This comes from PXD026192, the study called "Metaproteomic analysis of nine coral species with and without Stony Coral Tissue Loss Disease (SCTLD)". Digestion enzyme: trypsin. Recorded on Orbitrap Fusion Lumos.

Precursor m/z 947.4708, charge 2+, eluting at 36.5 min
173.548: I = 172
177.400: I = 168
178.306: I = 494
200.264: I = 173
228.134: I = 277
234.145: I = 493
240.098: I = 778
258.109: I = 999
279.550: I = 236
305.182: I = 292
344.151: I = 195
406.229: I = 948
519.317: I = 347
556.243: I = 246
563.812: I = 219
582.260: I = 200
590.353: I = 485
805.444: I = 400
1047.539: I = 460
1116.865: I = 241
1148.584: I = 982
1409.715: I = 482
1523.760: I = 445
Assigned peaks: 234.145: y2 +SK; 305.182: y3 +A; 406.229: y4 +T; 519.317: y5 +L; 590.353: y6 +A; 805.444: y8 +NT; 1047.539: y10 +NQ; 1148.584: y11 +T; 1409.715: y13 +NF; 1523.760: y14 +N; 258.109: b2 +EQ; 240.098: b2-H2O; 582.260: b5-NH3; 228.134: internal-IN
Assignment: EQINNFTNQNTALTASK
Match probability: 0.99
Chemical formula: C79H128N24O30
Error: +2.2 ppm
Order not fixed by the main ion series: E1-Q2, N5-F6, N8-Q9, N10-T11, S16-K17